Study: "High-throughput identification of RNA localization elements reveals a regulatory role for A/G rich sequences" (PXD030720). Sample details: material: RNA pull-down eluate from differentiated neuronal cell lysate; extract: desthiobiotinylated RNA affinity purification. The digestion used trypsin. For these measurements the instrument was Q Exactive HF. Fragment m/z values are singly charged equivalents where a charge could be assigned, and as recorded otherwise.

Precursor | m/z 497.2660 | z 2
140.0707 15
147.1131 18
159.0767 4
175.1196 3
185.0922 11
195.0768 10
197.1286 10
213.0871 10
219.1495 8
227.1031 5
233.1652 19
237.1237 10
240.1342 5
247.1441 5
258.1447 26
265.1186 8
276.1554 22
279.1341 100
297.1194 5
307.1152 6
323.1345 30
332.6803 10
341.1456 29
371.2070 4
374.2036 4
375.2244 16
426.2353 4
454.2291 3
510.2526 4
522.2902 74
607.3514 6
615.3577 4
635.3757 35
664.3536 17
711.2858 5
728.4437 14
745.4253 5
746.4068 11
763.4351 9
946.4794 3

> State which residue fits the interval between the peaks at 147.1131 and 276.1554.
Here the gap is 129.0423, a match for glutamate (E) with its residue mass of 129.0426.

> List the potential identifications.
ETQIFVEK, 0.99

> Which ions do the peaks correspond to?
147.1131 y(1)
276.1554 y(2)
375.2244 y(3)
522.2902 y(4)
635.3757 y(5)
763.4351 y(6)
258.1447 y(2)-H2O
745.4253 y(6)-H2O
746.4068 y(6)-NH3
213.0871 b(2)-H2O
341.1456 b(3)-H2O
454.2291 b(4)-H2O
219.1495 internal FV-CO
247.1441 internal FV